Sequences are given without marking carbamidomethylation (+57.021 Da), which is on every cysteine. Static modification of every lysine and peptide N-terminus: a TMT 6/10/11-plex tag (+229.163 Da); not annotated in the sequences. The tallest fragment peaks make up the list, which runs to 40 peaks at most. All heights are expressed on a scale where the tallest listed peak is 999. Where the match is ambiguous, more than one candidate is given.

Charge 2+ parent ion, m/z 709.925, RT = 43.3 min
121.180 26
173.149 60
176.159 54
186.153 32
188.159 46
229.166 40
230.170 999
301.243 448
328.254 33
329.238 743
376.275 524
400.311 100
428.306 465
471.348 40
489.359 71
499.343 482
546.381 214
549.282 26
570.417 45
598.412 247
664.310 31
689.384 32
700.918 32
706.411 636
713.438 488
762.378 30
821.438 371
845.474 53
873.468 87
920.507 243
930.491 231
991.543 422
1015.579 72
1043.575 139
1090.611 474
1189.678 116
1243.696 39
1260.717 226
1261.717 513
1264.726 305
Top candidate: VVAVDCGIK
ID confidence: confident, 99%
Next best: -
Molecular formula: C57[13C]8H113N13[15N]2O17S | Theoretical neutral mass: 1417.8369 Da | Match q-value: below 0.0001 | Protein: Carbamoyl-phosphate synthase [ammonia], mitochondrial (Cps1, Q8C196) | Residues: 220-228 | Organism: Mus musculus | Order not fixed by the main ion series: none
Annotation:
230.170,whole tag
301.243,a1
329.238,b1
376.275,y1
400.311,a2
428.306,b2
471.348,a3
489.359,y2
499.343,b3
546.381,y3
570.417,a4
598.412,b4
689.384,y4-17
700.918,prec-18^2+
706.411,y4
713.438,b5
821.438,y5
845.474,a6
873.468,b6
920.507,y6
930.491,b7
991.543,y7
1015.579,a8
1043.575,b8
1090.611,y8

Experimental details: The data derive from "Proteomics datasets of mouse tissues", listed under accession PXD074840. Source organism: Mus musculus. The sample: strain: C57BL/6N; sex: male and female mixed in TMT set. Digestion: trypsin. MS instrument: Orbitrap Exploris 240 | fragmentation: HCD.